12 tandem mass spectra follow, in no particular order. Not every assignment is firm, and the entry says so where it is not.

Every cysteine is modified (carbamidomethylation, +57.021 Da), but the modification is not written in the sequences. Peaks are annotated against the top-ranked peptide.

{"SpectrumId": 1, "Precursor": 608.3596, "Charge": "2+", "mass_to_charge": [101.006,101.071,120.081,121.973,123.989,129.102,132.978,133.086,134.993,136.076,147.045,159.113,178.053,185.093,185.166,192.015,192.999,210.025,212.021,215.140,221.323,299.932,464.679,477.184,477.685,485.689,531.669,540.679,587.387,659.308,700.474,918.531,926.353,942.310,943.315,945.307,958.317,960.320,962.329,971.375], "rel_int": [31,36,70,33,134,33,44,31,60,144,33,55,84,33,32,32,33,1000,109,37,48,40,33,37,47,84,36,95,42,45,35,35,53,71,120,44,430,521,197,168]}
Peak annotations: [(587.387, "y5"), (700.474, "y6 +I"), (918.531, "y8 +SM")]
Sequence: LSPSMIVLVTR
Match probability: 0.90
Monoisotopic mass: 1214.7057 Da

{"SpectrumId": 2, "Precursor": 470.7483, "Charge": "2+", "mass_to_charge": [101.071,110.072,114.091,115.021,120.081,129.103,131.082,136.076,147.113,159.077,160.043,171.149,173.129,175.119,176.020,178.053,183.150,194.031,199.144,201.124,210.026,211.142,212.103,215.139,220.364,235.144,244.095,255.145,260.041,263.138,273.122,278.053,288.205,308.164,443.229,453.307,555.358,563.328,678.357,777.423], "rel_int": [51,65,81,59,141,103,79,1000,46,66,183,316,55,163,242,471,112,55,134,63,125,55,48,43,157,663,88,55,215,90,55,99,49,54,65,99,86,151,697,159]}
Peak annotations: [(175.119, "y1 +R"), (288.205, "y2 +I"), (563.328, "y4 +QF"), (678.357, "y5 +D"), (777.423, "y6 +V"), (263.138, "b2 +YV"), (235.144, "a2"), (244.095, "internal DQ"), (101.071, "imm Q"), (120.081, "imm F"), (136.076, "imm Y")]
Sequence: YVDQFIR
Match probability: 0.98
Monoisotopic mass: 939.4814 Da

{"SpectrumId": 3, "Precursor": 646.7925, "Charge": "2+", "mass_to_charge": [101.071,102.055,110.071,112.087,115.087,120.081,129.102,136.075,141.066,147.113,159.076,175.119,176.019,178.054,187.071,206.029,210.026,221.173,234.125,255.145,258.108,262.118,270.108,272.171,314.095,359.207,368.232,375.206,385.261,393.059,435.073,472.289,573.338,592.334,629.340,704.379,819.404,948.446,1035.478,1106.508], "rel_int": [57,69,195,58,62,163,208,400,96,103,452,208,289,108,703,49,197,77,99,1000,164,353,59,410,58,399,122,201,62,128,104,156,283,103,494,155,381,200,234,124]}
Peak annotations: [(175.119, "y1 +R"), (272.171, "y2 +P"), (359.207, "y3 +S"), (472.289, "y4 +I"), (573.338, "y5 +T"), (704.379, "y6 +M"), (819.404, "y7 +D"), (948.446, "y8 +E"), (1035.478, "y9 +S"), (1106.508, "y10 +A"), (187.071, "b2 +GE"), (258.108, "b3 +A"), (255.145, "y2-NH3"), (159.076, "a2"), (102.055, "imm E"), (112.087, "imm R-NH3")]
Sequence: GEASEDMTISPR
Match probability: 0.99
Monoisotopic mass: 1291.5714 Da

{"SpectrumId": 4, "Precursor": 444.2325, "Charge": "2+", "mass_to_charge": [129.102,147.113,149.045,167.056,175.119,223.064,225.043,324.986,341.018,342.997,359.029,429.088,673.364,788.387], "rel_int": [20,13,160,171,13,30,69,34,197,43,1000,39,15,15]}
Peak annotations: [(175.119, "y1 +R"), (673.364, "y6"), (788.387, "y7 +D")]
Sequence: VDGQVVDR
Match probability: 0.90
Monoisotopic mass: 886.4508 Da

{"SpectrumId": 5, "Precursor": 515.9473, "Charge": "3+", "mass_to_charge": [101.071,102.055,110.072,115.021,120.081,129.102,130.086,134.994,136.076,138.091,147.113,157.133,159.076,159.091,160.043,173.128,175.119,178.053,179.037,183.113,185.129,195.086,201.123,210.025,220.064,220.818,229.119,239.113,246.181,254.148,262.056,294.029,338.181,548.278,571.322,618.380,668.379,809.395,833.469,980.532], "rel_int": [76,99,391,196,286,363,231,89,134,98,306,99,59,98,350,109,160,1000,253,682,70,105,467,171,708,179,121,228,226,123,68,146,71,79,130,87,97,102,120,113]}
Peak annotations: [(147.113, "y1 +K"), (246.181, "y2 +V"), (618.380, "y6"), (833.469, "y8 +NT"), (980.532, "y9 +F"), (229.119, "b2 +EV"), (129.102, "y1-H2O"), (130.086, "y1-NH3"), (548.278, "b5-H2O"), (809.395, "b7-H2O"), (102.055, "a1"), (201.123, "a2"), (338.181, "internal VTH"), (110.072, "imm H"), (120.081, "imm F")]
Sequence: EVVTHFNTTASLVK
Match probability: 0.90
Monoisotopic mass: 1544.8199 Da

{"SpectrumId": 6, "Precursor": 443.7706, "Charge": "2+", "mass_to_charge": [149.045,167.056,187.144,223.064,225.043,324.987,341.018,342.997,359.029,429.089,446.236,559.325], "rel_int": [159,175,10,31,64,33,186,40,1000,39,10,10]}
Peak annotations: [(446.236, "y4"), (559.325, "y5 +L"), (187.144, "a2")]
Sequence: LTLLAEAR
Match probability: 0.90
Monoisotopic mass: 885.5284 Da

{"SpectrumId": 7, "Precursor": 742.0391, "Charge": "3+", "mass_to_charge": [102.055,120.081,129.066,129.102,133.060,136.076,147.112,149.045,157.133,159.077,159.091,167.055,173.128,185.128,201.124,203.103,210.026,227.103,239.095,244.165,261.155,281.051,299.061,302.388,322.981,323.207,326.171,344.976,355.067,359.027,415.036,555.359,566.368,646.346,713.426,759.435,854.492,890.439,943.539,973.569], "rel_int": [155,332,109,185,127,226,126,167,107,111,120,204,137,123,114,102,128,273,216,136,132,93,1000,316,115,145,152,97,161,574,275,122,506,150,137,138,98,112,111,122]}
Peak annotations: [(147.112, "y1 +K"), (261.155, "y2 +N"), (646.346, "y6"), (759.435, "y7 +L"), (943.539, "y9 +AL"), (129.102, "y1-H2O"), (854.492, "y8-H2O"), (102.055, "imm E")]
Sequence: [Gln->pyro-Glu]-QAEGDTGSPEVQVALLSANINK
Match probability: 0.60

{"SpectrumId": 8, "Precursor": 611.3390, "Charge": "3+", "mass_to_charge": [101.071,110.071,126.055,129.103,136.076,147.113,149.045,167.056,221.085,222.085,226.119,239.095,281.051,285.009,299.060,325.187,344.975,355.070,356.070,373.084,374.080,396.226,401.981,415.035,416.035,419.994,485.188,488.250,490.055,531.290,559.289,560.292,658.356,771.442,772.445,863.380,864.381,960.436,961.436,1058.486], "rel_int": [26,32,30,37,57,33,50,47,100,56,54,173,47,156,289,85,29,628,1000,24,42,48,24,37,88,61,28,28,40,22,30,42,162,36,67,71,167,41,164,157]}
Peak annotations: [(101.071, "a1"), (110.071, "imm H")]
Sequence: QIEQPLHLGITEAGGLR
Match probability: 0.50

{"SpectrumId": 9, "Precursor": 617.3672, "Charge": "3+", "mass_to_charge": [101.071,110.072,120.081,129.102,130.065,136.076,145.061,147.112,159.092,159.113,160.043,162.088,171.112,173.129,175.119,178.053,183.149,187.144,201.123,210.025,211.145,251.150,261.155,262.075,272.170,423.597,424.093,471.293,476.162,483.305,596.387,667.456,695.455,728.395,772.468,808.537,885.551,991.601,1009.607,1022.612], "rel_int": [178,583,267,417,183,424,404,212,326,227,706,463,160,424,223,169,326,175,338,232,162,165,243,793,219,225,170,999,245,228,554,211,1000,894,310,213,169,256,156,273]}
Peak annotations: [(147.112, "y1 +K"), (261.155, "y2 +N"), (471.293, "y4 +PL"), (728.395, "y7 +GAE"), (483.305, "b4"), (596.387, "b5 +L"), (695.455, "b6 +V"), (808.537, "b7 +L"), (1009.607, "b10 +GGS"), (129.102, "y1-H2O"), (120.081, "b2-NH3^2"), (991.601, "b10-H2O"), (667.456, "a6")]
Sequence: RVNLLVLGGSLGAEPLNK
Match probability: 0.99
Monoisotopic mass: 1849.0785 Da

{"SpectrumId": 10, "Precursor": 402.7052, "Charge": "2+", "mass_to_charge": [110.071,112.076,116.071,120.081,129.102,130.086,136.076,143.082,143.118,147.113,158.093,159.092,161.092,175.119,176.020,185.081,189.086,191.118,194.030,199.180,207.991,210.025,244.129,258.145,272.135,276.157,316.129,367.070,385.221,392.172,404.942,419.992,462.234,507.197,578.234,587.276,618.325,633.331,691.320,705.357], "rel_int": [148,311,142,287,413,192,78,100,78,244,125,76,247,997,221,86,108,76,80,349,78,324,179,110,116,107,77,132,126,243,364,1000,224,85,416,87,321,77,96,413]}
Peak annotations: [(175.119, "y1 +R"), (392.172, "y3 +GC"), (507.197, "y4 +D"), (578.234, "y5 +A"), (691.320, "y6 +L"), (158.093, "y1-NH3"), (199.180, "a2")]
Sequence: LLADGCR
Match probability: 0.98
Monoisotopic mass: 803.3960 Da

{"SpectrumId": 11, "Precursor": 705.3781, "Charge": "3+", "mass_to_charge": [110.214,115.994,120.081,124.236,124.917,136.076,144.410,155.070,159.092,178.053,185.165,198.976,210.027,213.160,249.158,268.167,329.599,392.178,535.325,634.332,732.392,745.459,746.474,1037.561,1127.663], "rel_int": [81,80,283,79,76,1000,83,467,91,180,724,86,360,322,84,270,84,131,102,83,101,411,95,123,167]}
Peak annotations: [(535.325, "y5"), (268.167, "y5^2"), (745.459, "y7 +PL"), (1037.561, "y9 +YE"), (213.160, "b2 +LV"), (732.392, "b6"), (634.332, "y11-H2O^2"), (185.165, "a2"), (120.081, "imm F"), (136.076, "imm Y")]
Sequence: LVYLDQPFTYEPLAFGLK
Match probability: 0.90
Monoisotopic mass: 2113.1136 Da

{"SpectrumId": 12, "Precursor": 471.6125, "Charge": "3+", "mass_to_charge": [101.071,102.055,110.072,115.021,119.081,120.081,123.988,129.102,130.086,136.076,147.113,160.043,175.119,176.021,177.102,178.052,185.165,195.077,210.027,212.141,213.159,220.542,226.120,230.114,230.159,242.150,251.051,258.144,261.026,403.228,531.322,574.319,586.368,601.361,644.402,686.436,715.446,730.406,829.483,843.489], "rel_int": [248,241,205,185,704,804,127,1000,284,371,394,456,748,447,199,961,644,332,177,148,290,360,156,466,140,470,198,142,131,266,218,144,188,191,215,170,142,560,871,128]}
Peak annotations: [(175.119, "y1 +R"), (403.228, "y3 +VE"), (531.322, "y4 +K"), (644.402, "y5 +I"), (715.446, "y6 +A"), (829.483, "y7 +N"), (230.114, "b2 +TQ"), (242.150, "internal AGL"), (101.071, "imm Q"), (102.055, "imm E")]
Sequence: TQAGLINAIKVER
Match probability: 0.99
Monoisotopic mass: 1411.8147 Da

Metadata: The proteins had been digested by trypsin. Spectra were acquired on Orbitrap Fusion. Fragment m/z values are singly charged equivalents where a charge could be assigned, and as recorded otherwise.